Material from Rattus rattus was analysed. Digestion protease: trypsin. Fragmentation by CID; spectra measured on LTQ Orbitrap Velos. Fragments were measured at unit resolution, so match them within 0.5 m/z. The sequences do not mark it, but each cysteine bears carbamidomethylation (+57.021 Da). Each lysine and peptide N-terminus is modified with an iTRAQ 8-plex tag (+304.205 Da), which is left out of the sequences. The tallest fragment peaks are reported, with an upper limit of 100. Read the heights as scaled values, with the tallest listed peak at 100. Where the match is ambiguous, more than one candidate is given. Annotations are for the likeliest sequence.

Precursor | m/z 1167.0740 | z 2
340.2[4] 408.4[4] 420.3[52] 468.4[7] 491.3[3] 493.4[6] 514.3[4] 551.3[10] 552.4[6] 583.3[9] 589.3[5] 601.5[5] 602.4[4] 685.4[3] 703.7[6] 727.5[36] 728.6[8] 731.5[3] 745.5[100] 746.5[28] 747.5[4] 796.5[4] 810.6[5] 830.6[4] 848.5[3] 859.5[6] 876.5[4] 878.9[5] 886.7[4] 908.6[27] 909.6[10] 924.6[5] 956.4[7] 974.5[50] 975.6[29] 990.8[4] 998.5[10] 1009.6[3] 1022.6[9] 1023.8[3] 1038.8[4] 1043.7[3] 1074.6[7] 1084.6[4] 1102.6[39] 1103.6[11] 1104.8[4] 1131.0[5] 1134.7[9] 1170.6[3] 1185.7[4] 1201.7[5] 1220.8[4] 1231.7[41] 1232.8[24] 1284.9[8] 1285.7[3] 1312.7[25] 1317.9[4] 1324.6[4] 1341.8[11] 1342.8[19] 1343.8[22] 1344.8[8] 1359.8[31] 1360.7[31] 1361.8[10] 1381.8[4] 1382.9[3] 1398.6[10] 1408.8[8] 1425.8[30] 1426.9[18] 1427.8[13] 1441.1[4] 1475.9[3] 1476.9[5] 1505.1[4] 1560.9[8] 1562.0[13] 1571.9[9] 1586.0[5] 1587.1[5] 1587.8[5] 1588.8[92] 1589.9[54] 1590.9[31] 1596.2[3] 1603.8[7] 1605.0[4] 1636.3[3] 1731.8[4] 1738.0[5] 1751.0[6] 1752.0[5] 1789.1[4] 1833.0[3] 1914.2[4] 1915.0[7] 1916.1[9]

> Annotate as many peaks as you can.
551.3 = y5+ | 745.5 = y7+ +PP | 908.6 = y8+ +Y | 1134.7 = y10+ +LL | 1231.7 = y11+ +P | 1359.8 = y12+ +Q | 1603.8 = y14+ +ED | 1751.0 = y15+ +F | 420.3 = b1+ +D | 583.3 = b2+ +Y | 859.5 = b4+ +FE | 974.5 = b5+ +D | 1102.6 = b6+ +Q | 1312.7 = b8+ +PL | 1425.8 = b9+ +L | 1588.8 = b10+ +Y | 1341.8 = y12-H2O+ | 1342.8 = y12-NH3+ | 1084.6 = b6-H2O+ | 1408.8 = b9-NH3+ | 1571.9 = b10-NH3+ | 1074.6 = a6+ | 1560.9 = a10+ | 746.5 = y7+ 13C | 909.6 = y8+ 13C | 975.6 = b5+ 13C | 1103.6 = b6+ 13C | 1232.8 = y11+ 13C | 1360.7 = y12+ 13C | 1426.9 = b9+ 13C | 1589.9 = b10+ 13C | 1605.0 = y14+ 13C | 1752.0 = y15+ 13C

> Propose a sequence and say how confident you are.
DYFEDQPLLYPPGFDGR, 0.99

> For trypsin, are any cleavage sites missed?
None.

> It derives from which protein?
Probable tRNA(His) guanylyltransferase (Thg1l, Q5M965, Rattus norvegicus), residues 143 to 159 (shared; other genes: 1).

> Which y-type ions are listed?
y5, y7, y8, y10, y11, y12, y14 and y15.

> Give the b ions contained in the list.
b1, b2, b4, b5, b6, b8, b9 and b10.